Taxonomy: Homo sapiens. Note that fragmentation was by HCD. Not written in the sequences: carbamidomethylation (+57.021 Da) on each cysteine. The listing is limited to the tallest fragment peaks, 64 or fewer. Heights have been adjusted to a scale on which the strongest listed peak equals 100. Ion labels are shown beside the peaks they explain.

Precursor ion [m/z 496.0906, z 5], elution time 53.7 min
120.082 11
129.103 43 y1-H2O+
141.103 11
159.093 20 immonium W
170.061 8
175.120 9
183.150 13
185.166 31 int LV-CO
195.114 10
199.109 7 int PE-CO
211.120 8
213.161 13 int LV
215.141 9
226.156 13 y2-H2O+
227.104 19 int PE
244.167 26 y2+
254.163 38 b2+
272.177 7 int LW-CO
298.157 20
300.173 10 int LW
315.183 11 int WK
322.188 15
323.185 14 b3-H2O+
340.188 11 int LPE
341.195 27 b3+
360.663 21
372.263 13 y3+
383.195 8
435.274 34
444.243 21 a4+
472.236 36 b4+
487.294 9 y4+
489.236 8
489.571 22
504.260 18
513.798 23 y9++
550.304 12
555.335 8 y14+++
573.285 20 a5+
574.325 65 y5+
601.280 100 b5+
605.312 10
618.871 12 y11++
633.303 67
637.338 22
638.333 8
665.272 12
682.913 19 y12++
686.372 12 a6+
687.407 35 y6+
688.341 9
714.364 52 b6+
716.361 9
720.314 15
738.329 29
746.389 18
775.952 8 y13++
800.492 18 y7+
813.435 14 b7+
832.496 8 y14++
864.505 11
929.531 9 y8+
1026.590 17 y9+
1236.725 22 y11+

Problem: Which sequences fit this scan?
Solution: RPSMELVLWKPLPELLSDKPK
Estimated confidence: secure

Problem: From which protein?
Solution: Coiled-coil domain-containing protein 117 (CCDC117, Q8IWD4), residues 203 to 223.

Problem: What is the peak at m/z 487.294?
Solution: The ion y4+ gives the peak at m/z 487.294; it corresponds to the last 4 residues (DKPK), charge 1+.